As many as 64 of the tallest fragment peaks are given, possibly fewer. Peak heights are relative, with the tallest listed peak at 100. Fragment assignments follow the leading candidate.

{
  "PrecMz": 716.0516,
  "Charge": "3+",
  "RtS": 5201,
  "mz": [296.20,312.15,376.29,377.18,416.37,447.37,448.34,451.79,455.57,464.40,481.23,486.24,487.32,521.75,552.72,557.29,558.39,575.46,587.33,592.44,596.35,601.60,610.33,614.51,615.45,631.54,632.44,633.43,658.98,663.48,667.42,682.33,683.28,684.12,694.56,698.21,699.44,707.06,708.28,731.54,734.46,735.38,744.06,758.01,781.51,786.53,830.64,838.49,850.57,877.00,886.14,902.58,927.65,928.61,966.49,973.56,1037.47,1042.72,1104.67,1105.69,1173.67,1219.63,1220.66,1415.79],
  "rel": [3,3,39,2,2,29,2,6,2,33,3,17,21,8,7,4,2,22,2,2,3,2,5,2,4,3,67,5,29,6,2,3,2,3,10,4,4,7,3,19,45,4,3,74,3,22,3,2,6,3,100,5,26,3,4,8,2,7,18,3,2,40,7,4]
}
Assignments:
376.29,y1
447.37,y2
575.46,y3
632.44,y4
731.54,y5
830.64,y6
927.65,y7
464.40,y7^2
1042.72,y8
1173.67,y9
707.06,y12^2
592.44,b4
663.48,b5
734.46,b6
902.58,b8
973.56,b9
487.32,b9^2
1104.67,b10
1219.63,b11
610.33,b11^2
1415.79,b13
758.01,b14^2
786.53,b15^2
850.57,b16^2
886.14,b17^2
615.45,y4-NH3
699.44,b13-H2O^2
877.00,b17-H2O^2
377.18,y1 isotope
448.34,y2 isotope
633.43,y4 isotope
735.38,b6 isotope
928.61,y7 isotope
1105.69,b10 isotope
1220.66,b11 isotope
Peptide call: (+229.16)-GM(+15.99)GTAAPAAMDPVVGQAK(+229.16)
Estimated probability: 0.99
Theoretical neutral mass: 2145.1328 Da
Error: +0.1 ppm
Share of listed intensity explained: 82%
Backbone bonds with an ion: 13 of 17
Measured neutral mass: 2145.133 Da

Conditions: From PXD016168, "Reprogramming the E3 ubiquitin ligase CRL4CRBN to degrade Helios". In terms of species, the sample is from Homo sapiens. The sample: run type: fraction series; strain: Jurkat; material: cells; health: T-cell acute lymphoblastic leukemia cell line; time: 4 hours; tmt channels: vehicle (DMSO) x3, ALV1 1 µM, ALV2 1 µM; fraction: 13. Protein cleavage by trypsin. Fragmentation by CID; spectra measured on Orbitrap Fusion Lumos. The fragment scans are low resolution (about ±0.5 m/z).